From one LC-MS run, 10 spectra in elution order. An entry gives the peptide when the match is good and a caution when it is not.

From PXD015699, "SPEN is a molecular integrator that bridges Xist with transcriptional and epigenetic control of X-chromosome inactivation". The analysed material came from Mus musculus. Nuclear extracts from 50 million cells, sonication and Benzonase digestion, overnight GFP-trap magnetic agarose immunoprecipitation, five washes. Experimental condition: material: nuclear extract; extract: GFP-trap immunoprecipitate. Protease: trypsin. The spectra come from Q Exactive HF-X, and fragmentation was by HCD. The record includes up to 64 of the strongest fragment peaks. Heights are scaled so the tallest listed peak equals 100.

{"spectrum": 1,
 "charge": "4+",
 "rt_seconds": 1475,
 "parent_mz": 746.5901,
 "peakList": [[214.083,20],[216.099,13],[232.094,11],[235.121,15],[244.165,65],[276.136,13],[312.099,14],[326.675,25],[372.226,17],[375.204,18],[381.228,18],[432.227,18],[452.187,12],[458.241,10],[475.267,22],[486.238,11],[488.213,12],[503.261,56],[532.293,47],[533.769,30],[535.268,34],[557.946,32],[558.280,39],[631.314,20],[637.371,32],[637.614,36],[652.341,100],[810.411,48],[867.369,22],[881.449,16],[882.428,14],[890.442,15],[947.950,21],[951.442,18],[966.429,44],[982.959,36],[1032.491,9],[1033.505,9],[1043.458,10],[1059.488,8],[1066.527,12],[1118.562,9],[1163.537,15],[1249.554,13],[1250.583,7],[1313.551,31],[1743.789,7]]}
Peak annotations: 381.228: y3 +PHK, 652.341: y6 +PSS, 326.675: y6++, 810.411: y8 +GT, 881.449: y9 +A, 982.959: y21++, 1032.491: y22++ +V, 232.094: b3 +SSG, 488.213: b6 +AGQ, 432.227: y9-H2O++, 214.083: b3-H2O, 1249.554: b29-H2O++, 216.099: SGA internal
Call: SSGAGQGSSNSVSDTGAHGVQGSSAGTPSSPHK
Assignment confidence: highly likely
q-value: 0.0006 | Taxon: Mus musculus

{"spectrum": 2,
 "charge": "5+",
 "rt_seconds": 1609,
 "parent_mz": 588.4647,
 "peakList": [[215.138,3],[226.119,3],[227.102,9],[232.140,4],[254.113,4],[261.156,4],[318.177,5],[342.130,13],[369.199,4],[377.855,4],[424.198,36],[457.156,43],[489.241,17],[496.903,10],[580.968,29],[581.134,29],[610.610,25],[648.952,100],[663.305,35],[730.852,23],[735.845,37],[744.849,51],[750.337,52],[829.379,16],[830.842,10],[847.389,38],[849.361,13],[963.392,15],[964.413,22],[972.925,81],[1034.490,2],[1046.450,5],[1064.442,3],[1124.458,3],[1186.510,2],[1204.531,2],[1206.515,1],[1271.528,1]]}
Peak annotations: 261.156: y2 +NK, 318.177: y3 +G, 489.241: y5 +GN, 663.305: y7 +SS, 750.337: y8 +S, 847.389: y9 +P, 424.198: y9++, 744.849: b14++, 496.903: b14+++, 610.610: b17+++ +PED, 972.925: b18++ +D, 648.952: b18+++, 1046.450: b19++ +F, 829.379: y9-H2O, 735.845: b14-H2O++, 964.413: b18-NH3++, 227.102: PE internal, 342.130: PED internal, 457.156: PEDD internal
Call: QRTSGSGFHREGSTPEDDFPSSSGNGNK
Assignment confidence: highly likely
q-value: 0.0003 | Taxon: Mus musculus

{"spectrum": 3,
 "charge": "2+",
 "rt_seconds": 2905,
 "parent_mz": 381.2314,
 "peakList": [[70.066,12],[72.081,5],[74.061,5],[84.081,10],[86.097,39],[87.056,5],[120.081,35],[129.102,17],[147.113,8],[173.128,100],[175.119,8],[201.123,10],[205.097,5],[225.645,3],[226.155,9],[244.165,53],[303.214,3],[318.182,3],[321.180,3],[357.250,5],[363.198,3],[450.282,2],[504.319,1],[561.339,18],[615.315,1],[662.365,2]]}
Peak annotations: 147.113: y1 +K, 244.165: y2 +P, 357.250: y3 +L, 504.319: y4 +F, 561.339: y5 +G, 201.123: b2 +SI, 129.102: y1-H2O, 226.155: y2-H2O, 173.128: a2, 205.097: GF internal, 318.182: IGF internal, 70.066: Imm-P, 84.081: Imm-K-NH3, 86.097: Imm-L/I, 120.081: Imm-F
Call: SIGFLPK
Assignment confidence: almost certain
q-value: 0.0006 | Taxon: Mus musculus

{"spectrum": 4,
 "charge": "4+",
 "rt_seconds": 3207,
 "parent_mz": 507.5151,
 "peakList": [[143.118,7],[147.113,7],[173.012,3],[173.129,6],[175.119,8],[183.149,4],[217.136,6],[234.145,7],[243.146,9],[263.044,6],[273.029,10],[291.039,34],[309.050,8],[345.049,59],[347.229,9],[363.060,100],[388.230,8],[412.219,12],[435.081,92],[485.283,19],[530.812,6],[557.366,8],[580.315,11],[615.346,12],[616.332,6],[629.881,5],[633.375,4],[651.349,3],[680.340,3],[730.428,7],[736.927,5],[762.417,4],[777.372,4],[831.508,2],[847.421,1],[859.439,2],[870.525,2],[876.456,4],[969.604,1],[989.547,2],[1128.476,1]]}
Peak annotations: 147.113: y1 +K, 615.346: y5, 762.417: y6 +F, 876.456: y7 +N, 989.547: y8 +L, 412.219: b4, 580.315: b6 +PA, 651.349: b7 +A, 243.146: y2-H2O, 859.439: y7-NH3, 680.340: y11-NH3++
Call: SPQVPAAQQMLNFPEKNK
Assignment confidence: highly likely
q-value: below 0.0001 | Taxon: Mus musculus

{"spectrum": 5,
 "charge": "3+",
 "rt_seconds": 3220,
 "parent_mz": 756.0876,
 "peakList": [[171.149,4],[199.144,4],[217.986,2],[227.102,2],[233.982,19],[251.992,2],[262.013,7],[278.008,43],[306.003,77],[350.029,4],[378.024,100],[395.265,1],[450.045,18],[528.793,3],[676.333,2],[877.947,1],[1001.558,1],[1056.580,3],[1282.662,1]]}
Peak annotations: 676.333: y6, 1001.558: y9 +LLV, 877.947: y17++, 199.144: b2 +VV, 395.265: b4-H2O, 171.149: a2
Call: VVLTVSSGGQHTVLLVKDQAQS
Assignment confidence: about even

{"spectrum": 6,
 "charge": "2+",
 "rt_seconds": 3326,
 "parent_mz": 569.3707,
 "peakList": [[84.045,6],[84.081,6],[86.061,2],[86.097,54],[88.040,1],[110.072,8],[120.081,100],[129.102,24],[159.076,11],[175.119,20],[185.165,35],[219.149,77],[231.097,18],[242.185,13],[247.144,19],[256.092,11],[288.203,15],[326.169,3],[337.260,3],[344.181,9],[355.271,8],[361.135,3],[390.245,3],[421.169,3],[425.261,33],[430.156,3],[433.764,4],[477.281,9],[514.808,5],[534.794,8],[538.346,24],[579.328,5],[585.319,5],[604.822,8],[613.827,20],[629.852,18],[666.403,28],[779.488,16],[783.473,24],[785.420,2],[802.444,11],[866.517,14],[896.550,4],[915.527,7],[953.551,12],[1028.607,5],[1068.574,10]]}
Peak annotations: 175.119: y1 +R, 288.203: y2 +L, 783.473: y7, 896.550: y8 +I, 242.185: b2 +IK, 355.271: b3 +I, 337.260: b3-H2O, 84.081: Imm-K-NH3, 86.097: Imm-L/I
Call: IKIPIPTSLR
Assignment confidence: highly likely
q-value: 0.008 | Taxon: Mus musculus

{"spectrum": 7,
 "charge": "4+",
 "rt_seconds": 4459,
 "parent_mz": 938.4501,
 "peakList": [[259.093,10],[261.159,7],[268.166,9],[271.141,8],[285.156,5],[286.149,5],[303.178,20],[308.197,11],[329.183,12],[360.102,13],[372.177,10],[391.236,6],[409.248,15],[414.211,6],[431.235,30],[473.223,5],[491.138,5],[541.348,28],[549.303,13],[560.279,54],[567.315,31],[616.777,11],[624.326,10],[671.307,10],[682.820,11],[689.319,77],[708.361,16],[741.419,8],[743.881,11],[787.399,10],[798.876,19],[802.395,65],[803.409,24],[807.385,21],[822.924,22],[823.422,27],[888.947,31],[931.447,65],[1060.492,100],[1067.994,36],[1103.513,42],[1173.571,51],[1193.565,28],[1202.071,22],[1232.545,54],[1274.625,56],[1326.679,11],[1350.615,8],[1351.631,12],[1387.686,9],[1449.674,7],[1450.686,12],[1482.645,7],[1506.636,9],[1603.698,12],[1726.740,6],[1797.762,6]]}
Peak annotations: 303.178: y2 +QR, 431.235: y3 +Q, 560.279: y4 +E, 689.319: y5 +E, 802.395: y6 +L, 931.447: y7 +E, 1060.492: y8 +E, 1173.571: y9 +L, 1274.625: y10 +T, 1387.686: y11 +L, 567.315: b6, 787.399: b16++, 822.924: b17++ +A, 286.149: y2-NH3, 414.211: y3-NH3, 671.307: y5-H2O, 549.303: b6-H2O, 259.093: EE internal, 308.197: PPL internal, 360.102: DED internal, 372.177: LEE internal, 473.223: TLEE internal, 823.422: b17++ M+1
Call: GTPPLTPSDSPQARPAASAMDEDALTLEELEEQQR
Assignment confidence: highly likely
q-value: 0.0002 | Taxon: Mus musculus

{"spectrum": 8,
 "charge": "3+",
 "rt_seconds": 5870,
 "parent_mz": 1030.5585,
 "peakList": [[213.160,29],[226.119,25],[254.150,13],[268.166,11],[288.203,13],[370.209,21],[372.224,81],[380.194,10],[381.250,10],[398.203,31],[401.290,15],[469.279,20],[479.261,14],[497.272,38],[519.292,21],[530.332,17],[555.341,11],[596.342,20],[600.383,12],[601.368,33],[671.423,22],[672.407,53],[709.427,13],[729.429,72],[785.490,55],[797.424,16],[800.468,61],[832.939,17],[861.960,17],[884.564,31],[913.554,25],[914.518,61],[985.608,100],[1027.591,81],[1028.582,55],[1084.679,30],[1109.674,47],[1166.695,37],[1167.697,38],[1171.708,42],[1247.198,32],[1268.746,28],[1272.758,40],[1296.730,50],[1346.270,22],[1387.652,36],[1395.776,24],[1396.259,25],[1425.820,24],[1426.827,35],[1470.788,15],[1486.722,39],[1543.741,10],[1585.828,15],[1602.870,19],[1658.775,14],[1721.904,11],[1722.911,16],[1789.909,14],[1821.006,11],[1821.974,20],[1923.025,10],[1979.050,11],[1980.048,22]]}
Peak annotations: 288.203: y2 +LR, 401.290: y3 +I, 600.383: y5 +AQ, 671.423: y6 +A, 800.468: y7 +E, 914.518: y8 +N, 1027.591: y9 +L, 1470.788: y14, 1585.828: y15 +D, 1789.909: y17 +GF, 1395.776: y26++, 469.279: b9++, 1602.870: b15-NH3
Call: EGLPVALEKHILGFDTGDAVLNEAAQILR
Assignment confidence: highly likely
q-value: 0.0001 | Taxon: Mus musculus
Probably mixed in: VLVDMSRVQDDEVGDGTTSVTVLAAELLR, charge 3, m/z 1030.20; its peaks: 213.160: b2, 530.332: y4, 601.368: y5, 672.407: y6, 785.490: y7, 884.564: y8, 985.608: y9, 1084.679: y10, 1171.708: y11, 1272.758: y12, 1387.652: b12, 1486.722: b13, 1543.741: b14, 1658.775: b15

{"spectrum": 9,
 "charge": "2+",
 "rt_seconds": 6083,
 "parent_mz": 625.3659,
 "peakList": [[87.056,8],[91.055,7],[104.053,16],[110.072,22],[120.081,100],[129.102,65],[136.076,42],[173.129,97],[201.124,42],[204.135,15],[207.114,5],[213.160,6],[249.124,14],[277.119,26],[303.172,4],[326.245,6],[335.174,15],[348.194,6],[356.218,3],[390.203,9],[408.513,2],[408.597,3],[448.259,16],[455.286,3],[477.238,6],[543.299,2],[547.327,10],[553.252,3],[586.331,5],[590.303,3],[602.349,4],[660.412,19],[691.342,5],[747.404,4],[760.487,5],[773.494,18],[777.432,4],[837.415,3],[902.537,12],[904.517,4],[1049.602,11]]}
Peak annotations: 204.135: y2 +GK, 335.174: y3 +M, 448.259: y4 +L, 547.327: y5 +V, 660.412: y6 +L, 773.494: y7 +I, 902.537: y8 +E, 1049.602: y9 +F, 201.124: b2 +SL, 348.194: b3 +F, 477.238: b4 +E, 129.102: y1-H2O, 173.129: a2, 213.160: LV internal, 249.124: FE-CO internal, 277.119: FE internal, 326.245: ILV internal, 356.218: EIL internal, 390.203: LFE internal, 455.286: EILV internal, 104.053: Imm-M, 120.081: Imm-F
Call: SLFEILVLMGK
Assignment confidence: almost certain
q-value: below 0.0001 | Taxon: Mus musculus

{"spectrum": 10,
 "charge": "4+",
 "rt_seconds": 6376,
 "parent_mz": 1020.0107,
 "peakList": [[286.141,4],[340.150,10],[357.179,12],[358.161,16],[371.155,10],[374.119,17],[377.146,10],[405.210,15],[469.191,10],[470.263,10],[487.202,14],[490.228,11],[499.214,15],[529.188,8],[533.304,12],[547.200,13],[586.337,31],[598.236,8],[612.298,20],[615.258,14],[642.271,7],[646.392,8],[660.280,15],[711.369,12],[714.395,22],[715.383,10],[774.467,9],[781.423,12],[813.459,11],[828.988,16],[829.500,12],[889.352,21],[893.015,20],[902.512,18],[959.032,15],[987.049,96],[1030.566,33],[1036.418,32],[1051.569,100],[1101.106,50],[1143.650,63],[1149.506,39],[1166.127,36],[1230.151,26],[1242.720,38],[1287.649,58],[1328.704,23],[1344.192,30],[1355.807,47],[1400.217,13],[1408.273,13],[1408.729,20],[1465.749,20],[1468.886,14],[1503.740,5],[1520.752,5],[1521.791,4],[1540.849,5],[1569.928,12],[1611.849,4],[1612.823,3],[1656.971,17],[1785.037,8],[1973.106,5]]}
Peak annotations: 405.210: y3 +ETR, 533.304: y4 +K, 646.392: y5 +L, 902.512: y7 +QQ, 1030.566: y8 +Q, 1143.650: y9 +L, 1242.720: y10 +V, 1355.807: y11 +L, 1468.886: y12 +I, 1569.928: y13 +T, 1656.971: y14 +S, 828.988: y14++, 1785.037: y15 +Q, 893.015: y15++, 1973.106: y17 +GM, 987.049: y17++, 1051.569: y18++ +E, 1101.106: y19++ +V, 1230.151: y21++ +EE, 1287.649: y22++ +D, 1344.192: y23++ +L, 547.200: b5, 660.280: b6 +L, 889.352: b8 +ND, 1036.418: b9 +F, 1149.506: b10 +I, 1503.740: b13 +IQL, 529.188: b5-H2O, 642.271: b6-H2O, 286.141: VEG internal, 340.150: DEL-H2O internal, 357.179: ELN internal, 358.161: DEL internal, 374.119: DEE internal, 377.146: NDF internal, 470.263: IQLD internal, 487.202: LDEE internal, 490.228: LNDF internal
Call: SSQDELNDFIIQLDEEVEGMQSTILVLQQQLKETR
Assignment confidence: almost certain
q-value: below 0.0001 | Taxon: Mus musculus